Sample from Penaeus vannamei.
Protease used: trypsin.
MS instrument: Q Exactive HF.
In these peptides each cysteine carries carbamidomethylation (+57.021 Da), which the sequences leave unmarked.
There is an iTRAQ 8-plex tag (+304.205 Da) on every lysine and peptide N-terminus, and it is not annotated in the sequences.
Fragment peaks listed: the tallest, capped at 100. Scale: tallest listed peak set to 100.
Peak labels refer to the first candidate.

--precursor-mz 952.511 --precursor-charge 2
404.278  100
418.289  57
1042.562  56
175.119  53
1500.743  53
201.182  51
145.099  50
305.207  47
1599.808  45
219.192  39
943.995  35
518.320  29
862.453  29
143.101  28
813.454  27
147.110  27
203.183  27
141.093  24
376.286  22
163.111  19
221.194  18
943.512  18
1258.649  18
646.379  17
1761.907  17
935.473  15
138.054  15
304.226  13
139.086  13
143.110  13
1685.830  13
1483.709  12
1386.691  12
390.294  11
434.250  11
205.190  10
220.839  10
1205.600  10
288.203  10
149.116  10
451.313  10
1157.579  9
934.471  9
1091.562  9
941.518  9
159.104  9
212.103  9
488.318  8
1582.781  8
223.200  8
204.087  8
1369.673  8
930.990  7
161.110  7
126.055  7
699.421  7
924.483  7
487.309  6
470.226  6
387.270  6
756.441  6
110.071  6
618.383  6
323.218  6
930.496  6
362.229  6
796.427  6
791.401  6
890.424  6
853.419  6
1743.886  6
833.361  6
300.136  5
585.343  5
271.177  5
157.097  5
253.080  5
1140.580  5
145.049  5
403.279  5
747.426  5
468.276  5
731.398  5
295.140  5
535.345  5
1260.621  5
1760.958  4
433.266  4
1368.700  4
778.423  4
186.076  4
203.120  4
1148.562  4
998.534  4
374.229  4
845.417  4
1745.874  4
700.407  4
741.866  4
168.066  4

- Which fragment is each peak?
  y1 = 175.119, y2 = 288.203, y3 = 387.270, y4 = 488.318, y6 = 699.421, y7 = 756.441, y8 = 813.454, y9 = 941.518, y10 = 1042.562, y11 = 1157.579, y12 = 1258.649, y13 = 1386.691, y14 = 1500.743, b1 = 404.278, b2 = 518.320, b3 = 646.379, b4 = 747.426, b5 = 862.453, b7 = 1091.562, b9 = 1205.600, y2-NH3 = 271.177, y5-NH3 = 585.343, y8-NH3 = 796.427, y9-NH3 = 924.483, y11-NH3 = 1140.580, y13-H2O = 1368.700, y13-NH3 = 1369.673, y14-NH3 = 1483.709, y14-H2O++ = 741.866, b5-NH3 = 845.417, b13-NH3 = 1599.808, a1 = 376.286, a3 = 618.383, precursor-H2O++ = 943.512, precursor-NH3++ = 943.995, int(PN) = 212.103

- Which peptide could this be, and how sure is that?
  #1 VNQTDTQGGPNTVLR | very strong, 99%